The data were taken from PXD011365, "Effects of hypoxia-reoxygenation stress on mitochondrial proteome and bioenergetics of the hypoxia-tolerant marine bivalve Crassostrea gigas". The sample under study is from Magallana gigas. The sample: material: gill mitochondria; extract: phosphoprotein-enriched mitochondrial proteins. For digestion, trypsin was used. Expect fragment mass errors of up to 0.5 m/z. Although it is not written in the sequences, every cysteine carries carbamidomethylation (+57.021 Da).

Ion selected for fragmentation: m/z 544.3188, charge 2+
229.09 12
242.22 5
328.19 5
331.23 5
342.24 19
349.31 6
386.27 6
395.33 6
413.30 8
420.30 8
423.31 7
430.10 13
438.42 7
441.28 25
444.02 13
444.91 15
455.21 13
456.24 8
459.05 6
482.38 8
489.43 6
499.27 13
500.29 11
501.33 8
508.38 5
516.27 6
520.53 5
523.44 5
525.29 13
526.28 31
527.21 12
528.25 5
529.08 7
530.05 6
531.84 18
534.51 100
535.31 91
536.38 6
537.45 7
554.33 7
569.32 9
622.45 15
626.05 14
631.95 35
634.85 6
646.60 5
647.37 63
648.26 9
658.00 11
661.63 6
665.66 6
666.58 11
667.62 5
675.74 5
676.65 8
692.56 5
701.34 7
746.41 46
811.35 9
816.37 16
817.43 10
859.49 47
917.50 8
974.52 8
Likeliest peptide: IDIVLNSVSK
Confidence: 50%
Alternative assignments: IDIVINSVSK (50%)
Annotated peaks for the first candidate: b2 (229.09), b3 (342.24), a4 (413.30), y4 (420.30), b4-18 (423.31), b4 (441.28), y5-18 (516.27), b5 (554.33), y6 (647.37), y6 13C (648.26), y7 (746.41), y8 (859.49), y9 (974.52)